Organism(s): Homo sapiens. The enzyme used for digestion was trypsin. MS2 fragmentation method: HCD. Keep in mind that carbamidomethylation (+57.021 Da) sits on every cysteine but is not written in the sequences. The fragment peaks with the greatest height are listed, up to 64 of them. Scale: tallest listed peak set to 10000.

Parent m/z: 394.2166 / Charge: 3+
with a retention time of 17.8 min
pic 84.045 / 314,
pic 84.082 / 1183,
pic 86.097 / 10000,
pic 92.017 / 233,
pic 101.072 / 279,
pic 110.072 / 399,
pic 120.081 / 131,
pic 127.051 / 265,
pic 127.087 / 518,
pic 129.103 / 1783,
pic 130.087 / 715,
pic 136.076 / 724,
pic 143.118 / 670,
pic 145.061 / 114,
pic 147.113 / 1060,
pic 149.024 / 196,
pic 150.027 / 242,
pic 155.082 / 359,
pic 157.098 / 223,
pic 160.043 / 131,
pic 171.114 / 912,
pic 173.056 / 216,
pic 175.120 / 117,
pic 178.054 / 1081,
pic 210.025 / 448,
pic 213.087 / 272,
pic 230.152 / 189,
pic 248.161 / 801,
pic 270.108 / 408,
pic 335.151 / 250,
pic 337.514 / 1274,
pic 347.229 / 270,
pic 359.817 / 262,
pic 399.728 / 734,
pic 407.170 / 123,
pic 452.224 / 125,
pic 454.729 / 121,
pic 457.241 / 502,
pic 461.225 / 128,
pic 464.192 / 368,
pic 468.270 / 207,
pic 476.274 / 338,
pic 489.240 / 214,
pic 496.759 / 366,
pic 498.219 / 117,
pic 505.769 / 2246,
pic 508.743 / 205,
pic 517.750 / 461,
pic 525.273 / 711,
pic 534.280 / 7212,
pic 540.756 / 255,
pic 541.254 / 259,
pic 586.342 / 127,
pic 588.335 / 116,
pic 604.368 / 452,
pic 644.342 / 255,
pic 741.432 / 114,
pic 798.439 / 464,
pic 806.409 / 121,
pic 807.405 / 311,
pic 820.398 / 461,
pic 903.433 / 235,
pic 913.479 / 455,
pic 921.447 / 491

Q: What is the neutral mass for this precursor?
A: Neutral mass = 3 × (m/z − 1.00728) = 1179.628 Da.

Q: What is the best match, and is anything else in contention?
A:
1) IGPDGHKEVTK: 0.99

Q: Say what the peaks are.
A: immonium E-H2O at 84.045 | immonium K-NH3 at 84.082 | immonium L/I at 86.097 | immonium H at 110.072 | int. GP-CO at 127.087 | y_1-H2O at 129.103 | y_1-NH3 at 130.087 | a_2 at 143.118 | int. DG-CO at 145.061 | y_1 at 147.113 | int. GP at 155.082 | b_2 at 171.114 | int. DG at 173.056 | int. PD at 213.087 | y_2-H2O at 230.152 | y_2 at 248.161 | int. GPD at 270.108 | y_9+++ at 337.514 | y_3 at 347.229 | y_7++ at 399.728 | int. PDGH at 407.170 | int. GHKE at 452.224 | y_8++ at 457.241 | y_4 at 476.274 | y_9-H2O++ at 496.759 | y_9++ at 505.769 | y_10-H2O++ at 525.273 | y_10++ at 534.280 | y_5 at 604.368 | y_6 at 741.432 | y_8 at 913.479